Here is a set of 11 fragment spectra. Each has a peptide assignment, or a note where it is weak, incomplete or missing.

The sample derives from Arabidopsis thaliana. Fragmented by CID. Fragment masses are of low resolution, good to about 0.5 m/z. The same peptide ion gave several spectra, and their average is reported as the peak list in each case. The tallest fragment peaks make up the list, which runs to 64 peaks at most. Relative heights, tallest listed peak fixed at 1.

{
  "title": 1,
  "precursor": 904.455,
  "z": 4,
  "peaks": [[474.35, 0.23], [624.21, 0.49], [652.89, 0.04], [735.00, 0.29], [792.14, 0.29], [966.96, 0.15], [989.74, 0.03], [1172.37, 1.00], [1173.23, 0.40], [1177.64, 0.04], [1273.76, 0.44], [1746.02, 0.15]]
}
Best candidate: (itraq8)-DVNWPIGWPVGGYPGPQGPYYC(cam)GVGADK(itraq8), probability 0.60
Ions assigned:
- b10 2+, 735.00
- b12 2+, 792.14
- b16-H2O 2+, 989.74
- y20 2+, 1172.37
- b13, 1746.02

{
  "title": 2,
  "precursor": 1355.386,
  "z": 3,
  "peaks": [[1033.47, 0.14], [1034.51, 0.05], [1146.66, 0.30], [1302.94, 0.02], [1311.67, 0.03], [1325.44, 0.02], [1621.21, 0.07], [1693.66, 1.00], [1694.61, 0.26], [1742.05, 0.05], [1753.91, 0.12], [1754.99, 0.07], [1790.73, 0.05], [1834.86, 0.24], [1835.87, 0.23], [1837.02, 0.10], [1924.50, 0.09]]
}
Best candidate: (itraq8)-IFNGSGK(itraq8)PIDN(deam)GPPILPEAYLDISGSSINPSER, probability 0.30 or (itraq8)-IFN(deam)GSGK(itraq8)PIDNGPPILPEAYLDISGSSINPSER, probability 0.25
Localization is not certain.
Ions assigned (best match):
- y10, 1033.47
- y10 isotope, 1034.51
- y11, 1146.66
- y28 2+, 1621.21
- y30 2+, 1693.66
- y17, 1834.86
- y17 isotope, 1835.87

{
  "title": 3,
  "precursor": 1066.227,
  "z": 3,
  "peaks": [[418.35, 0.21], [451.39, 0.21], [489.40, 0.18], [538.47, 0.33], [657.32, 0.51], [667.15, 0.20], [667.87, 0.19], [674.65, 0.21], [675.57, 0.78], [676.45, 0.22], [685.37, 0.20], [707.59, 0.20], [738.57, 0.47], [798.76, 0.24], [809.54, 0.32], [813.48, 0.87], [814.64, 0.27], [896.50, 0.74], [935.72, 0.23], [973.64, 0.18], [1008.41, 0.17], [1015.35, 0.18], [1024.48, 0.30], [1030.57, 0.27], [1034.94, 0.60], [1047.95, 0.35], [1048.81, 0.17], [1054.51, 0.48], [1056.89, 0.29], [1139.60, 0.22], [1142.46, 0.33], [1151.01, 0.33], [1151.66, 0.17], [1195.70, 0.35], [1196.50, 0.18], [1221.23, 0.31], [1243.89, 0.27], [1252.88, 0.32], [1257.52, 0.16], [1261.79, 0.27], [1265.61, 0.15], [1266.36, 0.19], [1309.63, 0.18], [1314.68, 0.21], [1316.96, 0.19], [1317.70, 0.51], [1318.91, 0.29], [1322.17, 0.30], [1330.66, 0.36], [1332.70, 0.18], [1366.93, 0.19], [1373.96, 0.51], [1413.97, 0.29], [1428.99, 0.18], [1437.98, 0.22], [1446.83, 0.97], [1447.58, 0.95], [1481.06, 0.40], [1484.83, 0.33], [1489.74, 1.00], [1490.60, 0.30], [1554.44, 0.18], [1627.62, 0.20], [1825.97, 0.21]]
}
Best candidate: (itraq8)-LASVPSGGGGGVAVASATSGGGGGGGASAAESK(itraq8), probability 0.99
Mods: an iTRAQ 8-plex tag on the N-terminus and an iTRAQ 8-plex tag on K33
Protein's organism: Arabidopsis thaliana
Order taken from the database: S3-V4, P5-G8, G10-V12, A17-S19, G26-A27
Ions assigned:
- b1, 418.35
- y1, 451.39
- b2, 489.40
- y2, 538.47
- b4, 675.57
- b4 isotope, 676.45
- b14 2+, 707.59
- y4, 738.57
- y5, 809.54
- y17 2+, 813.48
- y6, 896.50
- b20-H2O 2+, 935.72
- b8, 973.64
- y8, 1024.48
- b9, 1030.57
- b27-H2O 2+, 1142.46
- b27 2+, 1151.01
- y11, 1195.70
- b29-H2O 2+, 1221.23
- b12, 1243.89
- y12, 1252.88
- y29 2+, 1261.79
- b30 2+, 1265.61
- y13, 1309.63
- b13, 1314.68
- b31 2+, 1330.66
- y14, 1366.93
- b32 2+, 1373.96
- b14, 1413.97
- b15, 1484.83

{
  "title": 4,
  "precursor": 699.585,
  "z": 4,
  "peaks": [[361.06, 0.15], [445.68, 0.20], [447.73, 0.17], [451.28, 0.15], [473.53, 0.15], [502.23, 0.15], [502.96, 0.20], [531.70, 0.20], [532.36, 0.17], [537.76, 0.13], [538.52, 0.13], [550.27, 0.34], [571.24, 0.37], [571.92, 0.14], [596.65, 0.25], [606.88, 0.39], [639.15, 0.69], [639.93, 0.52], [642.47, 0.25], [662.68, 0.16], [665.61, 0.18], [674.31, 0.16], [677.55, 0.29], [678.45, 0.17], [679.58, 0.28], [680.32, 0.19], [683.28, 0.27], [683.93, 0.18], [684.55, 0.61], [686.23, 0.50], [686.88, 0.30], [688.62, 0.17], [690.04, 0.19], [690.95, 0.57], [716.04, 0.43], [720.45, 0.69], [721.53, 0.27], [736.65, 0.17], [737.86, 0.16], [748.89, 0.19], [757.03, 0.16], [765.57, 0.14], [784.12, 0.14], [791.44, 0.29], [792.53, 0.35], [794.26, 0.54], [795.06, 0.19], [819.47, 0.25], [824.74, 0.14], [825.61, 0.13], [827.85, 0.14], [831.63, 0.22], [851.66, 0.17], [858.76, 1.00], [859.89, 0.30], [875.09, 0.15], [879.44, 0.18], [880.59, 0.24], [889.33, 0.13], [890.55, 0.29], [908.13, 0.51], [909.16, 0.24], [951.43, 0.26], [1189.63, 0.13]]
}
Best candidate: (itraq8)-EGTSNTSVEGVFAAGDVQDHEWR, probability 0.99
Mods: an iTRAQ 8-plex tag on the N-terminus
Protein's organism: Arabidopsis thaliana
Order taken from the database: E1-S7, G15-E21, W22-R23
Ions assigned:
- y2, 361.06
- y9 2+, 571.24
- y10 2+, 606.88
- y11 2+, 642.47
- b11 2+, 683.28
- y12 2+, 716.04
- y13 2+, 765.57
- b13 2+, 792.53
- y14 2+, 794.26
- b14 2+, 827.85
- y15 2+, 858.76
- y16 2+, 908.13
- y17 2+ or y7-H2O, 951.43

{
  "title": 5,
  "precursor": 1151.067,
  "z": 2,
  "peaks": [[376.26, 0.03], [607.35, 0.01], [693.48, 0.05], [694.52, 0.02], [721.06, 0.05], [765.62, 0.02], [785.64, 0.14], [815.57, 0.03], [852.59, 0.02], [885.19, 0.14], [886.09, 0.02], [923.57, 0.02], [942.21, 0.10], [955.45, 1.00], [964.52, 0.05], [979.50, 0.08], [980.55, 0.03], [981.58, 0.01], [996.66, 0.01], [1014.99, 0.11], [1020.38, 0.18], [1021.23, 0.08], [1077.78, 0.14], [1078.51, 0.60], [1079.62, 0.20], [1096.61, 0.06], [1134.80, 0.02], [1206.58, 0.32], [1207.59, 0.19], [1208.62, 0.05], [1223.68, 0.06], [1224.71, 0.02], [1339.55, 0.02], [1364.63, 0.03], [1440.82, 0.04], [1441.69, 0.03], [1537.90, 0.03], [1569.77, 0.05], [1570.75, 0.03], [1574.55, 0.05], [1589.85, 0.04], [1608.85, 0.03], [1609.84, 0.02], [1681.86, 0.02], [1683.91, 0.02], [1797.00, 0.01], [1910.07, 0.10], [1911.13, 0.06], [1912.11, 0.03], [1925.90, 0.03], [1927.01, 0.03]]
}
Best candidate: (itraq8)-AWMAAQDQPHENLIFPE, probability 0.99
Mods: an iTRAQ 8-plex tag on the N-terminus
Protein's organism: Arabidopsis thaliana
Order taken from the database: W2-M3, A5-D7, P9-H10, F15-E17
Ions assigned:
- b1, 376.26
- b3, 693.48
- b3 isotope, 694.52
- b10 2+, 721.06
- b11 2+, 785.64
- b14 2+, 955.45
- b15-H2O 2+ or b15-NH3 2+, 1020.38
- b16 2+ or y9-H2O, 1077.78
- b7, 1078.51
- b7 isotope, 1079.62
- b8, 1206.58
- b8 isotope, 1207.59
- y10, 1223.68
- y10 isotope, 1224.71
- b10, 1440.82
- b10 isotope, 1441.69
- y13, 1537.90
- b11, 1569.77
- b11 isotope, 1570.75
- y14, 1608.85
- y14 isotope, 1609.84
- b12, 1683.91
- b13, 1797.00
- b14, 1910.07
- b14 isotope, 1911.13
- y16, 1925.90
- y16 isotope, 1927.01

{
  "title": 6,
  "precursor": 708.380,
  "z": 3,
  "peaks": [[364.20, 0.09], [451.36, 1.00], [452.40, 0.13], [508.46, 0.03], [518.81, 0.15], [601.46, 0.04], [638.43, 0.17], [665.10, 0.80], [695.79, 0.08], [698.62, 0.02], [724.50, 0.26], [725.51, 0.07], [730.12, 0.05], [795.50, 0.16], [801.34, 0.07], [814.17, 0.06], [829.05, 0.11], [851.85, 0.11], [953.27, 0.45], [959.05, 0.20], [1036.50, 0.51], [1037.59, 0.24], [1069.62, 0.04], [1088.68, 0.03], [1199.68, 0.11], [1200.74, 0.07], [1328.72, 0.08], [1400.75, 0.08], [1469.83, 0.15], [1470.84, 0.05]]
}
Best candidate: (itraq8)-DIFQEVYEASWK(itraq8), probability 0.90
Mods: an iTRAQ 8-plex tag on the N-terminus and an iTRAQ 8-plex tag on K12
Protein's organism: Arabidopsis thaliana
Order taken from the database: D1-V6, S10-W11
Ions assigned:
- y1, 451.36
- y1 isotope, 452.40
- b6 2+, 518.81
- b8 2+, 665.10
- y3, 724.50
- y3 isotope, 725.51
- y4, 795.50
- b6, 1036.50
- b6 isotope, 1037.59
- y6-H2O, 1069.62
- b7, 1199.68
- b7 isotope, 1200.74
- b8, 1328.72
- b10-NH3, 1469.83
- b10-NH3 isotope, 1470.84

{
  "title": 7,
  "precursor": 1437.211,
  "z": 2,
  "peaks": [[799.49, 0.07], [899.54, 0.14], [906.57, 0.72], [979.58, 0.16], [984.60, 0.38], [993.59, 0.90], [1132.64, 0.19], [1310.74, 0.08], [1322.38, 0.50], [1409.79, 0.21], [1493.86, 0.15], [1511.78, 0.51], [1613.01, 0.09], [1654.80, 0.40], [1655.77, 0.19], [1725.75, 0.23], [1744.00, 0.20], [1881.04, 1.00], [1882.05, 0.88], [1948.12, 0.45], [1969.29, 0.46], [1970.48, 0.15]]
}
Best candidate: (itraq8)-ATIANMSPEYGATMGFFPVDHVTL, probability 0.60
Ions assigned:
- b6, 906.57
- y18 2+, 984.60
- b7, 993.59
- b12-NH3, 1493.86
- y15, 1654.80
- y15 isotope, 1655.77
- b14-NH3, 1725.75
- y17, 1881.04
- y17 isotope, 1882.05

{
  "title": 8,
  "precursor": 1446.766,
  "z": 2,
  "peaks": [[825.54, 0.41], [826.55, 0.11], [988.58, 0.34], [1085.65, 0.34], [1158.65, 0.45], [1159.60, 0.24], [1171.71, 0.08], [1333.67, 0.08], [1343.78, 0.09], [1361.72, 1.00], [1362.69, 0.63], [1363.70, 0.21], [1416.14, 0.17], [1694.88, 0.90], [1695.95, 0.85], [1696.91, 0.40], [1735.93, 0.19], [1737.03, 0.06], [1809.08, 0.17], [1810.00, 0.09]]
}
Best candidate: (itraq8)-FQGTSPYIYPLYGLGELPQAFAR, probability 0.90
Mods: an iTRAQ 8-plex tag on the N-terminus
Protein's organism: Arabidopsis thaliana
Order taken from the database: F1-S5, P6-Y7, P10-Y12, G13-L14, G15-R23
Ions assigned:
- b5, 825.54
- b5 isotope, 826.55
- y9, 988.58
- b7, 1085.65
- y11, 1158.65
- y11 isotope, 1159.60
- a9, 1333.67
- b9-H2O, 1343.78
- b9, 1361.72
- b9 isotope, 1362.69
- y15, 1694.88
- y15 isotope, 1695.95

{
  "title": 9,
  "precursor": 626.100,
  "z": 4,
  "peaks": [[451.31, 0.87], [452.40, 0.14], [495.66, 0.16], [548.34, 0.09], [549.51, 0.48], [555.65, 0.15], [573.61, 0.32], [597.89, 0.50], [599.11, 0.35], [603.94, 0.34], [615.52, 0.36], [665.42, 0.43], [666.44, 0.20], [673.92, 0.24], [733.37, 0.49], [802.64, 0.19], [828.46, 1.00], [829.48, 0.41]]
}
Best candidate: (itraq8)-IPVLGHADGIC(cam)HVYVDK(itraq8), probability 0.90
Mods: an iTRAQ 8-plex tag on the N-terminus, carbamidomethylation on C11 and an iTRAQ 8-plex tag on K17
Order taken from the database: I1-G5, H6-V13, V15-D16
Ions assigned:
- y1, 451.31
- y1 isotope, 452.40
- y2-H2O, 548.34
- y12 3+, 573.61
- y3, 665.42
- y3 isotope, 666.44
- y4, 828.46
- y4 isotope, 829.48

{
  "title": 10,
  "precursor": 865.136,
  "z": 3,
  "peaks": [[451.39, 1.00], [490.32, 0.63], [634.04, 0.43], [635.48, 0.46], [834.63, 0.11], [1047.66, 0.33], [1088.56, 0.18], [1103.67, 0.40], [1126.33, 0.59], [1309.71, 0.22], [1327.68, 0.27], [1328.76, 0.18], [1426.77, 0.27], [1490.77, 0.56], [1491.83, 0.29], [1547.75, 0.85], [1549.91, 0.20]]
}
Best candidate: (itraq8)-IYSGVAGLFDYGPPGC(cam)AIK(itraq8), probability 0.90
Mods: an iTRAQ 8-plex tag on the N-terminus, carbamidomethylation on C16 and an iTRAQ 8-plex tag on K19
Protein's organism: Arabidopsis thaliana
Order taken from the database: Y2-D10, P13-C16, A17-I18
Ions assigned:
- y1, 451.39
- y9 2+, 634.04
- y3, 635.48
- y5-H2O, 834.63
- b8-H2O, 1047.66
- y18 2+, 1088.56
- y8, 1103.67
- b10-H2O, 1309.71
- b10, 1327.68
- b10 isotope, 1328.76
- b11, 1490.77
- b11 isotope, 1491.83
- b12, 1547.75

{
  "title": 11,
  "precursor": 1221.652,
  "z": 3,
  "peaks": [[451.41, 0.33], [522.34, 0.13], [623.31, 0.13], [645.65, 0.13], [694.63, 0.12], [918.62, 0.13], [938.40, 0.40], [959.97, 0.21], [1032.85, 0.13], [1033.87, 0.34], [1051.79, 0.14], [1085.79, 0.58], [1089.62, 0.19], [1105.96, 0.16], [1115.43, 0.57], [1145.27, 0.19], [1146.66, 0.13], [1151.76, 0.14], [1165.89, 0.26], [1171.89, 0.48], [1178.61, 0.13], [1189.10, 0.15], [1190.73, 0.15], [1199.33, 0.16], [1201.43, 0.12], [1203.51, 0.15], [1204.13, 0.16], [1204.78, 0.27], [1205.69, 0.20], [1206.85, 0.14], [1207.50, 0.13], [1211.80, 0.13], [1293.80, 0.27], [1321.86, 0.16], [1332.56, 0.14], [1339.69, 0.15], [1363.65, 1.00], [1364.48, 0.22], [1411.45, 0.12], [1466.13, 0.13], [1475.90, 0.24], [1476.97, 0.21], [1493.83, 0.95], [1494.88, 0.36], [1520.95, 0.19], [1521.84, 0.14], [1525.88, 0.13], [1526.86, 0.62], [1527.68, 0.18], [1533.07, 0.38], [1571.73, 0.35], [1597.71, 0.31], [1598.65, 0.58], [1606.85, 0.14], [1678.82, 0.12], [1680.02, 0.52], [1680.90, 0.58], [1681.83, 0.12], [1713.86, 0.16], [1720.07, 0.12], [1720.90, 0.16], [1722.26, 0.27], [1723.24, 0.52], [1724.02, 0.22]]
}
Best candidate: (itraq8)-NLILSGEFDSLPEQAFYLVGNIDEATAK(itraq8), probability 0.99
Mods: an iTRAQ 8-plex tag on the N-terminus and an iTRAQ 8-plex tag on K28
Protein's organism: Arabidopsis thaliana
Order taken from the database: N1-I3, L4-F8, S10-L11, P12-E13, Q14-A15, V19-G20, D23-E24
Ions assigned:
- y1, 451.41
- y2, 522.34
- y3, 623.31
- b3, 645.65
- y4, 694.63
- y6, 938.40
- b15 2+, 959.97
- b16 2+, 1033.87
- y7, 1051.79
- y17 2+, 1085.79
- b17 2+, 1115.43
- y8, 1165.89
- b18 2+, 1171.89
- b8, 1178.61
- y9-H2O, 1204.78
- y9-H2O isotope, 1205.69
- b9, 1293.80
- y10, 1321.86
- b22 2+, 1363.65
- b11-H2O, 1475.90
- b11-H2O isotope, 1476.97
- b11, 1493.83
- b11 isotope, 1494.88
- b25 2+, 1520.95
- b26 2+, 1571.73
- y12 or b27-H2O 2+, 1597.71
- b27 2+, 1606.85
- b13, 1720.07